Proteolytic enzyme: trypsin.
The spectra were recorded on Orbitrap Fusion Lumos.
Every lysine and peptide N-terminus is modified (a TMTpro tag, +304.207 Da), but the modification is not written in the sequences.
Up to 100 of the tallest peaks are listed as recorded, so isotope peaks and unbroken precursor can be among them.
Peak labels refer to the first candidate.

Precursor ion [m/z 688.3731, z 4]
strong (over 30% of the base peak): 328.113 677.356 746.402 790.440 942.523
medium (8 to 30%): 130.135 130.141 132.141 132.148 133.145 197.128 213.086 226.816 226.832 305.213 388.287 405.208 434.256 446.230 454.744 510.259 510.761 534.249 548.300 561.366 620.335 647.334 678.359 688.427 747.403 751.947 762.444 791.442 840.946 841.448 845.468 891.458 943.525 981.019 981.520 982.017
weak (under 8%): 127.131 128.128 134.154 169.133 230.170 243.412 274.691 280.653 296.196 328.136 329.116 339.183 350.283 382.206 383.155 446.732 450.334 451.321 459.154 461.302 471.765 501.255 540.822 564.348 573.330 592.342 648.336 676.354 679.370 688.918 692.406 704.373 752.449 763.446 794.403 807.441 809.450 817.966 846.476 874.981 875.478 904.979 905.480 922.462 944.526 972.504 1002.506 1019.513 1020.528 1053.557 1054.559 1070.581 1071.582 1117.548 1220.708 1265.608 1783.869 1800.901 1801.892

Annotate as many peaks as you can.
405.208: y3 +TER
534.249: y4 +E
647.334: y5 +I
746.402: y6 +V
845.468: y7 +V
942.523: y8 +P
471.765: y8(2+)
1070.581: y9 +Q
751.947: y10(2+) +K
874.981: y12(2+) +DM
981.019: y14(2+) +PD
434.256: b1 +E
620.335: b2 +W
677.356: b3 +G
790.440: b4 +L
1117.548: b7 +PDD
840.946: b9(2+) +MK
904.979: b10(2+) +Q
1053.557: y9-NH3
972.504: y14-NH3(2+)
592.342: a2
762.444: a4
169.133: int. PV-CO
197.128: int. PV
213.086: int. PD
296.196: int. PVV
328.113: int. PDD
459.154: int. PDDM
561.366: int. KQ
564.348: int. MK
679.370: int. DMK
692.406: int. MKQ
794.403: int. DDMK
891.458: int. PDDMK
1019.513: int. PDDMKQ
305.213: whole tag
127.131: reporter
128.128: reporter
130.135: reporter
130.141: reporter
132.141: reporter
132.148: reporter
133.145: reporter
134.154: reporter
329.116: int. PDD+i
648.336: y5+i
678.359: b3+i
747.403: y6+i
752.449: y10(2+)+i
763.446: a4+i
791.442: b4+i
841.448: b9(2+)+i
846.476: y7+i
875.478: y12(2+)+i
905.480: b10(2+)+i
943.525: y8+i
944.526: y8+2i
981.520: y14(2+)+i
982.017: y14(2+)+2i
1054.559: y9-NH3+i
1071.582: y9+i

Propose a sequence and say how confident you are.
EWGLPDDMKQPVVIETER
Conf.: 99%
Also possible: n/a

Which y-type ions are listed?
y3, y4, y5, y6, y7, y8, y9, y10, y12 and y14.

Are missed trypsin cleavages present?
Cleavage was missed after K9, for a total of 1.